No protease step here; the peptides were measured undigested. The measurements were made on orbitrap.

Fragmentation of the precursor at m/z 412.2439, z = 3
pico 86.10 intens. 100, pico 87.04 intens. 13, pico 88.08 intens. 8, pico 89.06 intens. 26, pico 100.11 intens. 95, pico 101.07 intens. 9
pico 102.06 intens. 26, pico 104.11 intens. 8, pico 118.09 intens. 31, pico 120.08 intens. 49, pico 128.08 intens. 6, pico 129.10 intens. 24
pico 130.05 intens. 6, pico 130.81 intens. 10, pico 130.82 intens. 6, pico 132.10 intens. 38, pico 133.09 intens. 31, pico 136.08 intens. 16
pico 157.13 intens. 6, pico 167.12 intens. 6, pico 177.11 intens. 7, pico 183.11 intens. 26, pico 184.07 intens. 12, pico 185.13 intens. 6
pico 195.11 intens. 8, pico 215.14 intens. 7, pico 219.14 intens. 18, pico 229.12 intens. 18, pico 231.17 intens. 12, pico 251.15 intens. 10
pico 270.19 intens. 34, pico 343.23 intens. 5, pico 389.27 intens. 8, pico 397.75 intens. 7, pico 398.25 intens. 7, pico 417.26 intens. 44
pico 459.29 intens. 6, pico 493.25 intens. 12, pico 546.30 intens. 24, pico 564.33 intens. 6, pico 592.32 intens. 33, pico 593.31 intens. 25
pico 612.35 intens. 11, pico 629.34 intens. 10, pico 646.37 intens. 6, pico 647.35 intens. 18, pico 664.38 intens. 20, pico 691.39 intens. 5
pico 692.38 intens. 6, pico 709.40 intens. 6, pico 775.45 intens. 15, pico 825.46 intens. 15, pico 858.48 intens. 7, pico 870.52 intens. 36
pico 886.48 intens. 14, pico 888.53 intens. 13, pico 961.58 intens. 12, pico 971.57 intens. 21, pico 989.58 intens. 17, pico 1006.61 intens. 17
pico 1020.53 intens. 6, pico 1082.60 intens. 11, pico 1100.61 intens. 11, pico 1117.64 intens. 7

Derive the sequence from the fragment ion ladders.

Precursor m/z 412.2439, charge 3+, neutral mass 1233.710 Da.

b series, reading in from the N-terminus, initial value a proton (1.007):
b2 270.19: +269.18 = a gap that fits L/I + R (order open)
b3 417.26: +147.07 = F
b4 546.30: +129.04 = E
b5 647.35: +101.05 = T
b6 775.45: +128.10 = K
b7 888.53: +113.08 = L/I
b8 989.58: +101.05 = T
b9 1117.64: +128.06 = Q
Gap from the last b ion to MH+ - H2O: 99.07 = V

Reading, N- to C-terminus: [269.18 Da]FETKLTQV (unresolved stretches are given as masses). L stands for leucine or isoleucine, which have the same mass.

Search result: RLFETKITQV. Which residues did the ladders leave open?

269.18 = RL (calculated 269.185)
Total: 1233.708 Da calculated, 1233.710 Da from the precursor.

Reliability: high, 99%
Peak annotations:
mz,ion
86.10,L/I immonium
120.08,F immonium
417.26,b3
870.52,b7-H2O
270.19,b2
118.09,y1
102.06,E immonium
546.30,b4
971.57,b8-H2O
229.12,y2-NH3
647.35,b5
989.58,b8
775.45,b6
888.53,b7
961.58,a8
1100.61,b9-NH3
629.34,b5-H2O
101.07,Q immonium
389.27,a3
1117.64,b9
215.14,int(IT)
343.23,int(TKI)